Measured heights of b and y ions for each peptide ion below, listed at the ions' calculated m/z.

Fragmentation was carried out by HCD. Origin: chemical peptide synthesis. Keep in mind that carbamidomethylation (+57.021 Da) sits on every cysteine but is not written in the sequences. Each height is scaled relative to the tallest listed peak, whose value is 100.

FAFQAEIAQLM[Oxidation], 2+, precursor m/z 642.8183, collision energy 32
```
166.053 Th / 100 <y1>
219.113 Th / 18 <b2>
279.137 Th / 87 <y2>
366.181 Th / 4 <b3>
407.196 Th / 9 <y3>
478.233 Th / 13 <y4>
494.240 Th / 7 <b4>
565.277 Th / 9 <b5>
591.317 Th / 5 <y5>
694.320 Th / 20 <b6>
807.404 Th / 16 <b7>
878.441 Th / 10 <b8>
1006.499 Th / 6 <b9>
```

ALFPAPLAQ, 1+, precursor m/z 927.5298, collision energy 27
```
147.076 Th / 1 <y1>
185.128 Th / 3 <b2>
218.114 Th / 11 <y2>
331.198 Th / 1 <y3>
332.197 Th / 6 <b3>
428.250 Th / 100 <y4>
429.250 Th / 6 <b4>
499.287 Th / 5 <y5>
500.287 Th / 8 <b5>
596.340 Th / 69 <y6>
597.340 Th / 7 <b6>
710.424 Th / 8 <b7>
743.409 Th / 21 <y7>
781.461 Th / 10 <b8>
```

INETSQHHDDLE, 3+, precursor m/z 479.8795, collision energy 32
```
148.060 Th / 100 <y1>
228.134 Th / 32 <b2>
261.145 Th / 17 <y2>
357.177 Th / 8 <b3>
490.707 Th / 4 <y8++>
531.734 Th / 3 <b9++>
541.231 Th / 13 <y9++>
545.257 Th / 3 <b5>
589.247 Th / 75 <b10++>
605.752 Th / 10 <y10++>
628.257 Th / 15 <y5>
662.774 Th / 33 <y11++>
765.316 Th / 13 <y6>
893.375 Th / 3 <y7>
980.407 Th / 17 <y8>
1081.454 Th / 23 <y9>
1177.487 Th / 7 <b10>
```

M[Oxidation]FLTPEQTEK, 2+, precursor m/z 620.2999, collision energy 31
```
147.113 Th / 6 <y1>
276.155 Th / 3 <y2>
295.111 Th / 52 <b2>
366.182 Th / 8 <y6++>
377.203 Th / 9 <y3>
408.195 Th / 46 <b3>
416.706 Th / 1 <y7++>
505.262 Th / 10 <y4>
509.243 Th / 8 <b4>
634.304 Th / 7 <y5>
731.357 Th / 100 <y6>
832.405 Th / 75 <y7>
945.489 Th / 46 <y8>
1092.557 Th / 9 <y9>
```

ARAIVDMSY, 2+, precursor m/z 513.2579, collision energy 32
```
182.081 Th / 76 <y1>
228.146 Th / 2 <b2>
269.113 Th / 45 <y2>
299.183 Th / 2 <b3>
313.685 Th / 2 <b6++>
412.267 Th / 10 <b4>
422.721 Th / 2 <b8++>
511.335 Th / 14 <b5>
626.362 Th / 100 <b6>
757.403 Th / 36 <b7>
844.435 Th / 24 <b8>
```

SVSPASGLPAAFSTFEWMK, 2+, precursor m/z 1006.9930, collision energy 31
```
147.113 Th / 5 <y1>
187.108 Th / 9 <b2>
274.140 Th / 6 <b3>
278.153 Th / 6 <y2>
371.193 Th / 1 <b4>
442.230 Th / 2 <b5>
464.233 Th / 9 <y3>
586.283 Th / 2 <b7>
593.275 Th / 7 <y4>
657.813 Th / 2 <y11++>
699.367 Th / 8 <b8>
740.344 Th / 8 <y5>
841.391 Th / 2 <y6>
870.427 Th / 6 <y16++>
928.423 Th / 11 <y7>
1075.492 Th / 10 <y8>
1146.529 Th / 9 <y9>
1217.566 Th / 5 <y10>
1314.619 Th / 100 <y11>
1427.703 Th / 3 <y12>
1484.724 Th / 8 <y13>
1571.756 Th / 7 <y14>
```

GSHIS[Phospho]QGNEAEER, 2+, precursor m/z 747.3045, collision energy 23
```
175.119 Th / 21 <y1>
282.120 Th / 58 <b3>
304.162 Th / 28 <y2>
395.204 Th / 82 <b4>
433.204 Th / 18 <y3>
504.241 Th / 24 <y4>
633.284 Th / 13 <y5>
675.278 Th / 95 <y11++>
690.261 Th / 33 <b6>
804.348 Th / 52 <y7>
861.325 Th / 15 <b8>
932.407 Th / 27 <y8>
990.368 Th / 19 <b9>
1061.405 Th / 18 <b10>
1099.405 Th / 100 <y9>
1190.447 Th / 26 <b11>
1212.489 Th / 23 <y10>
```

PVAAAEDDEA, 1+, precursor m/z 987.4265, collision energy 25
```
197.128 Th / 23 <b2>
219.098 Th / 2 <y2>
268.166 Th / 65 <b3>
334.124 Th / 4 <y3>
339.203 Th / 100 <b4>
410.240 Th / 96 <b5>
449.151 Th / 7 <y4>
539.282 Th / 93 <b6>
578.194 Th / 9 <y5>
649.231 Th / 30 <y6>
654.309 Th / 85 <b7>
720.268 Th / 32 <y7>
769.336 Th / 96 <b8>
791.305 Th / 42 <y8>
890.374 Th / 4 <y9>
898.379 Th / 96 <b9>
```

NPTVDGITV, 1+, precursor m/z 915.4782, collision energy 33
```
212.103 Th / 100 <b2>
219.134 Th / 18 <y2>
313.151 Th / 38 <b3>
412.219 Th / 11 <b4>
527.246 Th / 24 <b5>
584.267 Th / 56 <b6>
697.352 Th / 13 <b7>
798.399 Th / 5 <b8>
801.435 Th / 7 <y8>
```

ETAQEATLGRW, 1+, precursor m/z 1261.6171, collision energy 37
```
231.098 Th / 35 <b2>
302.135 Th / 32 <b3>
430.193 Th / 77 <b4>
531.304 Th / 43 <y4>
559.236 Th / 31 <b5>
632.352 Th / 43 <y5>
703.389 Th / 100 <y6>
1031.527 Th / 89 <y9>
1057.527 Th / 89 <b10>
1132.575 Th / 43 <y10>
```

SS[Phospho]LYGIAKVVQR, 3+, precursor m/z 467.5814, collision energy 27
```
175.119 Th / 5 <y1>
251.161 Th / 3 <y4++>
255.038 Th / 6 <b2>
303.178 Th / 6 <y2>
315.208 Th / 7 <y5++>
350.727 Th / 10 <y6++>
402.246 Th / 20 <y3>
407.269 Th / 5 <y7++>
435.780 Th / 58 <y8++>
501.314 Th / 31 <y4>
517.311 Th / 100 <y9++>
573.853 Th / 24 <y10++>
629.409 Th / 12 <y5>
657.352 Th / 5 <y11++>
700.446 Th / 17 <y6>
813.531 Th / 1 <y7>
870.552 Th / 7 <y8>
```

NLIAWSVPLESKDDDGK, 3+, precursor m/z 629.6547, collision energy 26
```
204.134 Th / 16 <y2>
228.134 Th / 54 <b2>
319.161 Th / 4 <y3>
341.218 Th / 44 <b3>
412.255 Th / 10 <b4>
434.188 Th / 2 <y4>
552.264 Th / 39 <y10++>
598.335 Th / 2 <b5>
601.799 Th / 11 <y11++>
645.315 Th / 23 <y12++>
677.310 Th / 2 <y6>
738.354 Th / 51 <y13++>
764.342 Th / 5 <y7>
773.873 Th / 100 <y14++>
830.415 Th / 71 <y15++>
893.385 Th / 4 <y8>
1006.469 Th / 3 <y9>
1103.521 Th / 68 <y10>
1202.590 Th / 3 <y11>
1289.622 Th / 6 <y12>
```

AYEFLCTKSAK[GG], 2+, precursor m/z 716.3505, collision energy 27
```
235.108 Th / 57 <b2>
261.156 Th / 40 <y1>
332.193 Th / 16 <y2>
364.150 Th / 48 <b3>
419.225 Th / 12 <y3>
461.245 Th / 8 <y7++>
511.219 Th / 30 <b4>
534.779 Th / 6 <y8++>
547.320 Th / 20 <y4>
599.300 Th / 15 <y9++>
624.303 Th / 22 <b5>
648.367 Th / 34 <y5>
680.832 Th / 6 <y10++>
808.398 Th / 100 <y6>
921.482 Th / 66 <y7>
1068.551 Th / 59 <y8>
1100.508 Th / 6 <b9>
1171.545 Th / 14 <b10>
1197.593 Th / 23 <y9>
```